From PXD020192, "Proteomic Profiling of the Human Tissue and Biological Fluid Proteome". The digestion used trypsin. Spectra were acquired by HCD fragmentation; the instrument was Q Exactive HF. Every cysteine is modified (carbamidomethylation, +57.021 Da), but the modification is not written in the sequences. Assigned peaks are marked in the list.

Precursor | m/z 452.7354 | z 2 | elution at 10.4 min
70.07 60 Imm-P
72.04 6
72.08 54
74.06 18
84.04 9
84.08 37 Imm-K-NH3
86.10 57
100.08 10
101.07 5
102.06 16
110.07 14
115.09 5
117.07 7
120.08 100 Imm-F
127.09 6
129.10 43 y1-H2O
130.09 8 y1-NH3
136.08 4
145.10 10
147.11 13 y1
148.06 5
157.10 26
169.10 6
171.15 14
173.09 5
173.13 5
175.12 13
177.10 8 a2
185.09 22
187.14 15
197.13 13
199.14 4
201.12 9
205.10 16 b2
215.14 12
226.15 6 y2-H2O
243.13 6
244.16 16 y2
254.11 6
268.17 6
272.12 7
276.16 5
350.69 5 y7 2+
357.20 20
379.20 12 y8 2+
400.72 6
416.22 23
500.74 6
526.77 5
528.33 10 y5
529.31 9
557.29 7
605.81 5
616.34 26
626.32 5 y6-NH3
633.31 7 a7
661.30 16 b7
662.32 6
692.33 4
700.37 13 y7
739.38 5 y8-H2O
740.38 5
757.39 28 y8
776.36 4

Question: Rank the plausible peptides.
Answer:
  FGGDRGAPK (prob. 0.98)

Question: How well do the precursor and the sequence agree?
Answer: Referenced to the computed m/z of 452.7354, the error is 0.0 ppm.

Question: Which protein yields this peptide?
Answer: Myelin basic protein (MBP, P02686), residues 179 to 187.

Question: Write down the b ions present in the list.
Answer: b2 and b7.

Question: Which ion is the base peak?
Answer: m/z 120.08 represents Imm-F, namely the immonium ion of phenylalanine.